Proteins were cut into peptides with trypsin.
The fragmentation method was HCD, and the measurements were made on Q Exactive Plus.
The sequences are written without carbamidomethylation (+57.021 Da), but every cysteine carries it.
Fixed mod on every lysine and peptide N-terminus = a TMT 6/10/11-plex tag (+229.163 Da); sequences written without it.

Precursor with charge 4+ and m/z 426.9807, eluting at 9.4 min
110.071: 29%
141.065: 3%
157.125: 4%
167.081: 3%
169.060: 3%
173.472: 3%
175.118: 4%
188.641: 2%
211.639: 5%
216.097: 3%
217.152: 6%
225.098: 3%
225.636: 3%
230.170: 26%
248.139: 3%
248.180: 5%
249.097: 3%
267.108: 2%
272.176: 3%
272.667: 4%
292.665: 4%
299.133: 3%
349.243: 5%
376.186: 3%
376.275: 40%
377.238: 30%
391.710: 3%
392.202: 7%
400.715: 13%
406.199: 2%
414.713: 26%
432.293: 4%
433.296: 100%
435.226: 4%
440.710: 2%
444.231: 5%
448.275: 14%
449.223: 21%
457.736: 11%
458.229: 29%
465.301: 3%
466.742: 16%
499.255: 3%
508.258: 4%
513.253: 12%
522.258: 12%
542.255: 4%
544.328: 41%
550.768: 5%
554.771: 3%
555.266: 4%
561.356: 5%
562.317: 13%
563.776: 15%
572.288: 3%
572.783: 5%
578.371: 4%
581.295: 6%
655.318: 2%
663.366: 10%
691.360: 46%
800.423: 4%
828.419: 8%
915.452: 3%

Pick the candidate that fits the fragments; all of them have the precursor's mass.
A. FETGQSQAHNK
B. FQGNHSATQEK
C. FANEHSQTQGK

Best fit: C
For the b and y ions, the match counts are 3 for A, 4 for B and 15 for C.

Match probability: 99%
Fragment matches: 433.296 [y_2], 691.360 [b_4], 544.328 [y_3-NH3], 376.275 [y_1], 377.238 [b_1], 458.229 [b_6++], 110.071 [imm H], 414.713 [b_5++], 230.170 [intact tag], 449.223 [b_6-H2O++], 563.776 [b_8-H2O++], 448.275 [b_2], 562.317 [b_3], 513.253 [b_7-H2O++], 522.258 [b_7++], 663.366 [a_4], 828.419 [b_5], 217.152 [y_2++], 349.243 [a_1], 561.356 [y_3], 572.783 [b_8++], 800.423 [a_5], 272.667 [y_3-NH3++], 225.098 [internal-HS], 915.452 [b_6], 216.097 [internal-SQ], 249.097 [internal-EH-H2O], 406.199 [b_5-NH3++], 188.641 [y_1++], 267.108 [internal-EH]